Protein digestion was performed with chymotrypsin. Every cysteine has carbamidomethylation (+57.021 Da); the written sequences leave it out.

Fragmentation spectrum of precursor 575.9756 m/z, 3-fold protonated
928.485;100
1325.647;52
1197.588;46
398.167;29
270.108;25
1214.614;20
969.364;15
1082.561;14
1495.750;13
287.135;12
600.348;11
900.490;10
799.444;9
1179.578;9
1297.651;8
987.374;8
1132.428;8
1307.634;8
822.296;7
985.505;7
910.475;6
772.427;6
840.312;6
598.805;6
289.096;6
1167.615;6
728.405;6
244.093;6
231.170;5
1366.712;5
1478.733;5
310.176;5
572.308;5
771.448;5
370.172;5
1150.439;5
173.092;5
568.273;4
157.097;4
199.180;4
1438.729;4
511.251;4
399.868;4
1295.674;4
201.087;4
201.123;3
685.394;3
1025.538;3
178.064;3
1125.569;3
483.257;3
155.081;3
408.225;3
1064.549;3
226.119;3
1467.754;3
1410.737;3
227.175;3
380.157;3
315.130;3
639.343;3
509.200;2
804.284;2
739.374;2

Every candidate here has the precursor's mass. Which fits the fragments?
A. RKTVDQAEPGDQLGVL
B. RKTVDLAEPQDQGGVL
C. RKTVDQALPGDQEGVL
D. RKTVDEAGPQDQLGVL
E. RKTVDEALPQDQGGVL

Option: A; peptide: RKTVDQAEPGDQLGVL.

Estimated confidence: 99%
Identified fragments: [(231.170, "y2"), (600.348, "b5"), (728.405, "b6"), (799.444, "b7"), (928.485, "b8"), (1025.538, "b9"), (1082.561, "b10"), (1197.588, "b11"), (1325.647, "b12"), (1438.729, "b13"), (1495.750, "b14"), (910.475, "b8-H2O"), (1064.549, "b10-H2O"), (1179.578, "b11-H2O"), (1307.634, "b12-H2O"), (1478.733, "b14-NH3"), (739.374, "b14-H2O^2"), (771.448, "a7"), (900.490, "a8"), (1297.651, "a12"), (1410.737, "a13"), (1467.754, "a14"), (155.081, "internal PG"), (157.097, "internal GV"), (173.092, "internal AE-CO"), (201.087, "internal AE"), (201.123, "internal TV"), (244.093, "internal DQ"), (270.108, "internal PGD"), (315.130, "internal DQA"), (398.167, "internal PGDQ"), (511.251, "internal PGDQL"), (568.273, "internal PGDQLG")]